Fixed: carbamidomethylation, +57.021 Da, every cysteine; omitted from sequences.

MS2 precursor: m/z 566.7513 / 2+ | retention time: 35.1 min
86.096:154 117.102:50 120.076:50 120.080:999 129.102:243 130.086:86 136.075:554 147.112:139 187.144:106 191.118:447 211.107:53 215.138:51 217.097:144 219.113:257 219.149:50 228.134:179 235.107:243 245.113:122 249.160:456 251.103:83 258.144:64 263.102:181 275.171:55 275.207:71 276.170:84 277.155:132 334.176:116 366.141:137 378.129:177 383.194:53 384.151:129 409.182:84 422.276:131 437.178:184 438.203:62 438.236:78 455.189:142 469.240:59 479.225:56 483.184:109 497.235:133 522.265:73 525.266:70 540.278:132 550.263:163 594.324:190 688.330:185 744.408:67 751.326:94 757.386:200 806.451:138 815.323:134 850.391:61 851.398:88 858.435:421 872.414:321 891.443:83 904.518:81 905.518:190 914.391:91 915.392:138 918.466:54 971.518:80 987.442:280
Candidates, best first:
* AFVDFDGSM[+15.9949]K, 90%
PTMs: oxidation on M9
Elemental formula: C50H73N11O17S
Precursor error: -2.3 ppm
Intensity explained: 28%
Bonds covered: 4 of 9
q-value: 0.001
Observed mass: 1131.488 Da
Assignments:
m/z 120.08: Imm-F
m/z 191.12: a2
m/z 219.11: b2
m/z 129.10: y1-H2O
m/z 378.13: internal DFD
m/z 147.11: y1
m/z 815.32: y7
m/z 751.33: y7-CH4SO
m/z 914.39: y8
m/z 130.09: y1-NH3
m/z 438.20: y4
m/z 850.39: y8-CH4SO

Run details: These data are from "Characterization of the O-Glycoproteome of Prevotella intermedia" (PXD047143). Species sampled: Prevotella intermedia ATCC 25611 = DSM 20706. Experimental condition: strain: ATCC 25611. Enzyme: trypsin. Data were collected on Orbitrap Fusion Lumos.